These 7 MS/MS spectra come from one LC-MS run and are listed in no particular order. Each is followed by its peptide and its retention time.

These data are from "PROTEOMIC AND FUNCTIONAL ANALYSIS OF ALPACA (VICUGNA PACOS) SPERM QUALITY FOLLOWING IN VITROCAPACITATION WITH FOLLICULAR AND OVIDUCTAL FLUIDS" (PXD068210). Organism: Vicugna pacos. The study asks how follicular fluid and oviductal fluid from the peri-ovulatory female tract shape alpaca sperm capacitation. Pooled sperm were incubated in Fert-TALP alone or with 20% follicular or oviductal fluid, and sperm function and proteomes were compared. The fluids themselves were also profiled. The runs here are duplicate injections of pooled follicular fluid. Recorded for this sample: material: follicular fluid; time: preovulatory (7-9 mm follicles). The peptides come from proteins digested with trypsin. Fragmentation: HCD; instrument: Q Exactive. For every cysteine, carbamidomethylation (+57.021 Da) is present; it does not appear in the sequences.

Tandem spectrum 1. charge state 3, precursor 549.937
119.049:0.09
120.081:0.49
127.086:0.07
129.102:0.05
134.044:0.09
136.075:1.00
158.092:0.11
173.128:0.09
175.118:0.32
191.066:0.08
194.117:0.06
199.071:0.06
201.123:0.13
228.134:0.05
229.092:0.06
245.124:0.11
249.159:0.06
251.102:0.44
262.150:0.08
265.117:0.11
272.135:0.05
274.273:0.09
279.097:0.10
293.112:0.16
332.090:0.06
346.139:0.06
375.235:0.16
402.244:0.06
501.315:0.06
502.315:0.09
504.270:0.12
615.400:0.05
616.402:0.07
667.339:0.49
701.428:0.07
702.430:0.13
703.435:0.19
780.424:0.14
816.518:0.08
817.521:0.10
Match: ESFLNNYIYEISR (99%)
What each peak is: 175.12 y1; 262.15 y2; 375.24 y3; 504.27 y4; 667.34 y5; 780.42 y6; 158.09 y1-NH3; 245.12 y2-NH3; 199.07 b2-H2O; 346.14 b3-H2O; 173.13 int. IS-CO; 201.12 int. IS; 228.13 int. LN; 229.09 int. NN; 265.12 int. YE-CO; 293.11 int. YE; 120.08 Imm-F; 136.08 Imm-Y
Eluted at 71.0 min

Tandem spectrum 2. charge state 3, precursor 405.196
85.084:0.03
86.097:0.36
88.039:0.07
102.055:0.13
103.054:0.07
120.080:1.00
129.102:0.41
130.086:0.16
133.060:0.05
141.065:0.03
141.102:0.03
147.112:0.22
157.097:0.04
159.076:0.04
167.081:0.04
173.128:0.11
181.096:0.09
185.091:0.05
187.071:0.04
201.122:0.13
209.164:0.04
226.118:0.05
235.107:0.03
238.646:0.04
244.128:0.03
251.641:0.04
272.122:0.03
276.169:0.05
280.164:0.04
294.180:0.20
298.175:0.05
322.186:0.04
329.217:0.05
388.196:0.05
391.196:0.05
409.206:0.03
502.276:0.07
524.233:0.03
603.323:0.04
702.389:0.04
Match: FKDLGEDDFK (99%)
What each peak is: 147.11 y1; 294.18 y2; 409.21 y3; 524.23 y4; 276.17 b2; 391.20 b3; 129.10 y1-H2O; 130.09 y1-NH3; 244.13 b4-NH3++; 159.08 int. GE-CO; 187.07 int. GE; 86.10 Imm-L/I; 88.04 Imm-D; 102.06 Imm-E; 120.08 Imm-F
Eluted at 35.0 min

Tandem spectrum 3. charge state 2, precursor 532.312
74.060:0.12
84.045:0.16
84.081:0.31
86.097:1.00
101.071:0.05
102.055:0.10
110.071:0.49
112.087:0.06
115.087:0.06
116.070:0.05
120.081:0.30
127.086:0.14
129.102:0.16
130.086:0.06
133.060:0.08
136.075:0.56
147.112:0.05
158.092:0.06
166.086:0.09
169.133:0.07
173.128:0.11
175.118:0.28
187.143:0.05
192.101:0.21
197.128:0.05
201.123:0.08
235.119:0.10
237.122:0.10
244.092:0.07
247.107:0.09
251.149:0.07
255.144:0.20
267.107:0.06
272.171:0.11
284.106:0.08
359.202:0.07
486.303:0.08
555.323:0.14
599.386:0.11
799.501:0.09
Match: YTSILTLPR (99%)
What each peak is: 175.12 y1; 272.17 y2; 486.30 y4; 599.39 y5; 799.50 y7; 158.09 y1-NH3; 255.14 y2-NH3; 247.11 b2-H2O; 237.12 a2; 173.13 int. SI-CO; 201.12 int. SI; 74.06 Imm-T; 86.10 Imm-L/I; 112.09 Imm-R-NH3; 136.08 Imm-Y
Eluted at 45.1 min

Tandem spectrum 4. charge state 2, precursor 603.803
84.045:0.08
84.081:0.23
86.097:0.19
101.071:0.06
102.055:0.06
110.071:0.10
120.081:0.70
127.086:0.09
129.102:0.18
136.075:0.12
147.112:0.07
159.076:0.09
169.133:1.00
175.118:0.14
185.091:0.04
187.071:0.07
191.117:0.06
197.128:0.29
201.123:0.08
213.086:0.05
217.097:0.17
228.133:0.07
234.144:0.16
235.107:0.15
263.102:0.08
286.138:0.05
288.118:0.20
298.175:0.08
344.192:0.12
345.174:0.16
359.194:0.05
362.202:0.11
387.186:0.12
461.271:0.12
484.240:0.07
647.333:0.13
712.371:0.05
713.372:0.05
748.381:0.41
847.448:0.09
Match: FDPVTGEVQSK (99%)
What each peak is: 147.11 y1; 234.14 y2; 362.20 y3; 461.27 y4; 647.33 y6; 748.38 y7; 847.45 y8; 263.10 b2; 129.10 y1-H2O; 344.19 y3-H2O; 345.17 y3-NH3; 235.11 a2; 286.14 int. GEV; 288.12 int. TGE; 298.18 int. PVT; 387.19 int. VTGE; 484.24 int. PVTGE; 84.05 Imm-E-H2O; 84.08 Imm-K-NH3; 101.07 Imm-Q; 102.06 Imm-E; 120.08 Imm-F
Eluted at 35.2 min

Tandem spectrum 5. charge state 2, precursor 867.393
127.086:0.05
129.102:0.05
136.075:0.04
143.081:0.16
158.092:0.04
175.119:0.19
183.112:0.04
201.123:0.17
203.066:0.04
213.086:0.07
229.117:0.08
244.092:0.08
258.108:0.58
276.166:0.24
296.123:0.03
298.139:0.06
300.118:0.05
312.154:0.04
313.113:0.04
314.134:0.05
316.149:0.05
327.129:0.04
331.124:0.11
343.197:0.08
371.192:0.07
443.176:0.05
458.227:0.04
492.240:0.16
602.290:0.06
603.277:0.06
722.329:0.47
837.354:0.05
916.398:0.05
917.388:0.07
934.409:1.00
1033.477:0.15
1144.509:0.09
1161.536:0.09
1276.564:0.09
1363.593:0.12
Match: AADLSDQVPDTESETR (99%)
What each peak is: 175.12 y1; 276.17 y2; 492.24 y4; 722.33 y6; 837.35 y7; 934.41 y8; 1033.48 y9; 1161.54 y10; 1276.56 y11; 1363.59 y12; 143.08 b2; 258.11 b3; 371.19 b4; 458.23 b5; 158.09 y1-NH3; 603.28 y5-H2O; 916.40 y8-H2O; 917.39 y8-NH3; 1144.51 y10-NH3; 343.20 a4; 183.11 int. LS-H2O; 201.12 int. LS; 203.07 int. SD; 213.09 int. PD; 229.12 int. DL; 244.09 int. DQ; 296.12 int. PDT-H2O; 298.14 int. DLS-H2O; 312.15 int. VPD; 313.11 int. SDQ-H2O; 314.13 int. PDT; 316.15 int. DLS; 331.12 int. SDQ; 443.18 int. PDTE
Eluted at 40.6 min

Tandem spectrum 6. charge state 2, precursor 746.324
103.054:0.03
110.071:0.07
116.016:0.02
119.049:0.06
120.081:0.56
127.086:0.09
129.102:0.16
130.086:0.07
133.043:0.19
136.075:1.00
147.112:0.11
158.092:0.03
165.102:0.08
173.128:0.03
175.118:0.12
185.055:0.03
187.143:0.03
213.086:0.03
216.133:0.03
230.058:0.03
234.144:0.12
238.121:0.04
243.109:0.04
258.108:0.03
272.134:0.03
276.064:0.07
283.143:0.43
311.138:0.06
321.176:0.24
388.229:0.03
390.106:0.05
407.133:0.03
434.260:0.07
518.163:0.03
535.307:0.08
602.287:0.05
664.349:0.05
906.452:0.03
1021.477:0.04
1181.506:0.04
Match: YFCDNQETISSK (99%)
What each peak is: 147.11 y1; 234.14 y2; 321.18 y3; 434.26 y4; 535.31 y5; 664.35 y6; 906.45 y8; 1021.48 y9; 1181.51 y10; 311.14 b2; 129.10 y1-H2O; 130.09 y1-NH3; 216.13 y2-H2O; 283.14 a2; 243.11 int. NQ; 258.11 int. QE; 276.06 int. CD; 390.11 int. CDN; 518.16 int. CDNQ; 120.08 Imm-F; 133.04 Imm-C(cam); 136.08 Imm-Y
Eluted at 32.0 min

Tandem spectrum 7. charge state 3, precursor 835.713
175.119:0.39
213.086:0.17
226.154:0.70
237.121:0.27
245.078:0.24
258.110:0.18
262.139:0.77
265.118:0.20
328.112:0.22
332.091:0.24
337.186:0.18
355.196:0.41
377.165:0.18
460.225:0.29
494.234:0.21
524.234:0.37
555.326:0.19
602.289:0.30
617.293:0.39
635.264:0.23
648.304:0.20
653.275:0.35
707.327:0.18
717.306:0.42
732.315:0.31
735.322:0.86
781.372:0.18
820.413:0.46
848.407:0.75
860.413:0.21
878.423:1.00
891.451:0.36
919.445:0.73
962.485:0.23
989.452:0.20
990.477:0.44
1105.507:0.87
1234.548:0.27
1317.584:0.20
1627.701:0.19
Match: RPCFSSLAADETYEPKEFDDK (99%)
What each peak is: 262.14 y2; 377.17 y3; 524.23 y4; 653.28 y5; 781.37 y6; 878.42 y7; 735.32 b6; 848.41 b7; 919.45 b8; 460.23 b8++; 990.48 b9; 1105.51 b10; 1234.55 b11; 1627.70 b14; 635.26 y5-H2O; 860.41 y7-H2O; 989.45 y8-H2O; 717.31 b6-H2O; 1317.58 b12-H2O; 707.33 a6; 820.41 a7; 891.45 a8; 962.49 a9; 226.15 int. PK; 237.12 int. TY-CO; 245.08 int. DE; 258.11 int. AAD; 265.12 int. TY; 337.19 int. EPK-H2O; 355.20 int. EPK; 617.29 int. PKEFD; 732.32 int. PKEFDD
Eluted at 43.4 min